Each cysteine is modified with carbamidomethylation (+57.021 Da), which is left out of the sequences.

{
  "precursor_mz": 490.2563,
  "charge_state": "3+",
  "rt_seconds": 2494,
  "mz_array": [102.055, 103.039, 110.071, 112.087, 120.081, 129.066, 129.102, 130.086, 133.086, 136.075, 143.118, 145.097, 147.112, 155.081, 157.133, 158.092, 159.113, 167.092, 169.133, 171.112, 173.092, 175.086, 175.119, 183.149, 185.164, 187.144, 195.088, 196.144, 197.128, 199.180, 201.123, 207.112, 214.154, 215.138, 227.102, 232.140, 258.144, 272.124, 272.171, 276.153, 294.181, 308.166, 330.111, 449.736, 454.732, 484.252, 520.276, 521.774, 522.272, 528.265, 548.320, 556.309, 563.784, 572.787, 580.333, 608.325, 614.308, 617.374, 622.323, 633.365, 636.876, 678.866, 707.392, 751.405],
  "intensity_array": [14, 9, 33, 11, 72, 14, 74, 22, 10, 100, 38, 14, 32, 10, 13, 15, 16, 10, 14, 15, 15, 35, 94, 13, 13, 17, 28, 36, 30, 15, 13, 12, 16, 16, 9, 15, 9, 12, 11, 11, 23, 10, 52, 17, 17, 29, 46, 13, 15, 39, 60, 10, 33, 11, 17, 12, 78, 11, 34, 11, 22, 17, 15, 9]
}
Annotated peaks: 175.119: y1 | 614.308: y10++ | 120.081: imm F | 528.265: y8++ | 563.784: y9++ | 484.252: p-H2O+++ | 454.732: y7++ | 214.154: a2 | 158.092: y1-NH3 | 102.055: imm E | 112.087: imm R-NH3
First choice: QITAFTREEAFR, confident
Modified residues: none; Elemental formula: C65H101N19O20; Cleavages seen: 5 of 11; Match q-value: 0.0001; Order not fixed by the main ion series: Q1-I2, T6-F11

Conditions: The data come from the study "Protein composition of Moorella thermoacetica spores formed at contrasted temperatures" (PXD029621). Origin (species): Moorella thermoacetica ATCC 39073. Conditions of this sample: strain: ATCC 39073; material: spores; treatment: sporulation at 55 °C; medium: meat liver agar; extract: total spore protein extract. The digesting enzyme was trypsin. Acquired on Exactive Plus with HCD.